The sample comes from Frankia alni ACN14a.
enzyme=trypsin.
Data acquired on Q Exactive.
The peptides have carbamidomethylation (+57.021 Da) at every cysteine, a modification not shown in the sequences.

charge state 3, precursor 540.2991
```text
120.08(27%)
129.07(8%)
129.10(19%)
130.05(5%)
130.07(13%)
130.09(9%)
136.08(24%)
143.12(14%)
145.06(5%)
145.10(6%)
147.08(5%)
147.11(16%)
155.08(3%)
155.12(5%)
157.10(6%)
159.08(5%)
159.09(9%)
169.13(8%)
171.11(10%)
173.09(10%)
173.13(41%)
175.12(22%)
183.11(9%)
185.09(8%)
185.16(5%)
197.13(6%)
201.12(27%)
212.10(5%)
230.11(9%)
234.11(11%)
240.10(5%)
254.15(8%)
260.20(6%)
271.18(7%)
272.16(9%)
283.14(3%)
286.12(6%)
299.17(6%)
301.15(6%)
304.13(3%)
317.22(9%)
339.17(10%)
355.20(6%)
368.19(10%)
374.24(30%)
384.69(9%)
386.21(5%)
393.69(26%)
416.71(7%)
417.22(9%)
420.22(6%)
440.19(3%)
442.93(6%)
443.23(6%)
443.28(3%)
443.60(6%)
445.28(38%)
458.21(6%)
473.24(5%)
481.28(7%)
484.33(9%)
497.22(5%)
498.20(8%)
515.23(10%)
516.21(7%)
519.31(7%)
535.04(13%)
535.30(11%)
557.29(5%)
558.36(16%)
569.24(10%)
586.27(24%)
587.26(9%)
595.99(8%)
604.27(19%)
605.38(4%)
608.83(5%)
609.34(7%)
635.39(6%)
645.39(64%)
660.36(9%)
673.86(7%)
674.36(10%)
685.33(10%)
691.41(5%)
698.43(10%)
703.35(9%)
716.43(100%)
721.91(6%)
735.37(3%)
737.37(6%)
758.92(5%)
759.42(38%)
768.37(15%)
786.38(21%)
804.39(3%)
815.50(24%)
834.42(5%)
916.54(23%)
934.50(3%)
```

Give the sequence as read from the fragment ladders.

The precursor sits at m/z 540.2991 with charge 3+, so the neutral mass is 1617.875 Da.

Reading the y ions from the C-terminus, with water plus a proton (19.018) as the start:
y1 147.11: +128.09 = K
y2 260.20: +113.09 = L/I
y3 317.22: +57.02 = G
y4 374.24: +57.02 = G
y5 445.28: +71.04 = A
y6 558.36: +113.08 = L/I
y7 645.39: +87.03 = S
y8 716.43: +71.04 = A
y9 815.50: +99.07 = V
y10 916.54: +101.04 = T
MH+ minus the last y ion: 702.34 = a gap (residues unknown)

b fragments, read from the N-terminus, starting with one proton (1.007):
b2 230.11: +229.10 = a gap that could be Q + T
b3 301.15: +71.04 = A
b? 604.27: +303.12 = a gap that could be M(+15.99) + R
b? 703.35: +99.08 = V
b? 804.39: +101.04 = T

From these steps alone: [gap 229.10]A[gap 303.12]VTVASLAGGLK. Mass does not tell L from I, so L stands for either.

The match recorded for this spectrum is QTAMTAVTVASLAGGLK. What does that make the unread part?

- QT: calculated 229.106, observed 229.10
- MTA: calculated 303.125, observed 303.12
The peptide's calculated mass is 1617.876 Da.

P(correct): 99%
Assignments: 716.43 is y8, 645.39 is y7, 173.13 is int VT-CO, 445.28 is y5, 374.24 is y4, 201.12 is int VT, 815.50 is y9, 586.27 is b6-H2O, 916.54 is y10, 786.38 is b8-H2O, 604.27 is b6, 129.10 is y1-H2O, 558.36 is y6, 147.11 is y1, 143.12 is int AV-CO, 173.09 is int TA, 698.43 is y8-H2O, 171.11 is int AV, 685.33 is b7-H2O, 515.23 is b5-H2O, 587.26 is b6-NH3, 703.35 is b7, 272.16 is int TAV, 183.11 is int VT-H2O, 130.09 is y1-NH3, 230.11 is b2, 317.22 is y3, 254.15 is int TAV-H2O, 129.07 is int AG, 516.21 is b5-NH3, 145.10 is int TA-CO, 260.20 is y2, 299.17 is int LAGG, 301.15 is b3, 286.12 is int TAM-H2O, 212.10 is b2-H2O, 159.08 is int AS, 304.13 is int TAM, 804.39 is b8, 283.14 is b3-H2O, 155.08 is int TA-H2O